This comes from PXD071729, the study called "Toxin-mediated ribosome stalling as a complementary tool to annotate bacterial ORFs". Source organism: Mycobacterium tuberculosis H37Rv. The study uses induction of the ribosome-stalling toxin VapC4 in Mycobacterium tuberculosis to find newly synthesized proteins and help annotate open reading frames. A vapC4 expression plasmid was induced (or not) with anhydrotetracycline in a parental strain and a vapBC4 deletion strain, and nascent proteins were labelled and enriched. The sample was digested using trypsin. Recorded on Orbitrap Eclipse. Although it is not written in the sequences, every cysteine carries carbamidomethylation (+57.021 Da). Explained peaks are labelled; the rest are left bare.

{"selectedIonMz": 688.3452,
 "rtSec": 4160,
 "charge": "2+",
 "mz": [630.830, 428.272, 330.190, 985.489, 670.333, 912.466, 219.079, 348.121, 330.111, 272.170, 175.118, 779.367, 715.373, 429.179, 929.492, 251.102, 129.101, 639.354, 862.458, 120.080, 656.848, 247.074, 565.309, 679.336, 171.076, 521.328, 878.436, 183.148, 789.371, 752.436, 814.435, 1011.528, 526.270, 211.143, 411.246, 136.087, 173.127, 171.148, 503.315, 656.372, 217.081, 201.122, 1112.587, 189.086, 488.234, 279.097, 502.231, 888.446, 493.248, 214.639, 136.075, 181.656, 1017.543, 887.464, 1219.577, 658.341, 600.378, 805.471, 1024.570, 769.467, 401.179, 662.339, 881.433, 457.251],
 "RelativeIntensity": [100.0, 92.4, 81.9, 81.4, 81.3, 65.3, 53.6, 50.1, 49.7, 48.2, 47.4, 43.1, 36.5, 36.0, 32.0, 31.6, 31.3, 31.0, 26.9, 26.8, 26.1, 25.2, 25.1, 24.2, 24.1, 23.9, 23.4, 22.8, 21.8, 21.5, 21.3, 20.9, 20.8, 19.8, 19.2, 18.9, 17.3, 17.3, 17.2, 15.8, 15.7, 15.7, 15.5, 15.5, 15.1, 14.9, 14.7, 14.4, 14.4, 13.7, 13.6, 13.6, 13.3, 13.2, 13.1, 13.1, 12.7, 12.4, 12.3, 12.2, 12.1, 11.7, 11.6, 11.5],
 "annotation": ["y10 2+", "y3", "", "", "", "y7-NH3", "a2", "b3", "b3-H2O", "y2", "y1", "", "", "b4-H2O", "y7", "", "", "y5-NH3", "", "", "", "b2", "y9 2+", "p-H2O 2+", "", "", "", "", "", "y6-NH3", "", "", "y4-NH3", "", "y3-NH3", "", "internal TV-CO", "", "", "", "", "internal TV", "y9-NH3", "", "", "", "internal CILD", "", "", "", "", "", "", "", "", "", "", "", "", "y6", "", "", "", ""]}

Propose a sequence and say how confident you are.
#1 DMTVCILDRPR, 99%

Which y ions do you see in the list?
y1, y2, y3, y6, y7, y9 and y10.

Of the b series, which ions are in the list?
b2 and b3.

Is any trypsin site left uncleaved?
Zero.